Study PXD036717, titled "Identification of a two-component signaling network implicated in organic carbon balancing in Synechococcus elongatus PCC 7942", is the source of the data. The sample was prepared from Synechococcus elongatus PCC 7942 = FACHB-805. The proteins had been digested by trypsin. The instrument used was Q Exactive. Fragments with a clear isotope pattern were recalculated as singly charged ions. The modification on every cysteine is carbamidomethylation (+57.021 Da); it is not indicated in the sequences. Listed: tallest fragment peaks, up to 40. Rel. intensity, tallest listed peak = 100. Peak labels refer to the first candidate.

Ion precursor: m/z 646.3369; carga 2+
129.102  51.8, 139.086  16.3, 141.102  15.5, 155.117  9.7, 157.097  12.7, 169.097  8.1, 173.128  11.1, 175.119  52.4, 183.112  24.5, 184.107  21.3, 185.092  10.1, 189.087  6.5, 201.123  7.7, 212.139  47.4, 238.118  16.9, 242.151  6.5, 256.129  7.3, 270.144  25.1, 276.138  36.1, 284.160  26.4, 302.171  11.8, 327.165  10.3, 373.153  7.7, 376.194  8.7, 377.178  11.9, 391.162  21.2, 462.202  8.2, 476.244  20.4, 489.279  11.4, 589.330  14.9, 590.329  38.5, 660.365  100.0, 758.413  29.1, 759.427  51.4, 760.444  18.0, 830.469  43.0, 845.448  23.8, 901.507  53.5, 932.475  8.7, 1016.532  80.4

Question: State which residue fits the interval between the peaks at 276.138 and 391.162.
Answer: The residue matching the gap of 115.024 is aspartate (D), residue mass 115.027.

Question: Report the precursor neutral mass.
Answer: Take the m/z, subtract 1.00728, multiply what remains by 2, and you get 1290.659 Da.

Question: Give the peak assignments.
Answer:
y1+ +R 175.119
y3+ +SD 377.178
y4+ +V 476.244
y5+ +I 589.330
y6+ +A 660.365
y7+ +V 759.427
y8+ +A 830.469
y9+ +A 901.507
y10+ +D 1016.532
b2+ +M[Oxidation]K 276.138
b3+ +D 391.162
b4+ +A 462.202
b2-CH4SO+ 212.139
b3-CH4SO+ 327.165
b3-H2O+ 373.153
internal AAV 242.151

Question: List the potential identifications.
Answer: M[Oxidation]KDAAVAIVSDR [0.99]

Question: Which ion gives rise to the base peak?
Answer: The signal at m/z 660.365 is annotated y6+: the last 6 residues (AIVSDR), charge 1+.

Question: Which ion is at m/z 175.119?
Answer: It is y1+ at m/z 175.119: the last residue (R), charge 1+.

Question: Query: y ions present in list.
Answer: y1, y3, y4, y5, y6, y7, y8, y9 and y10.

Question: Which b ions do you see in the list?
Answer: b2, b3 and b4.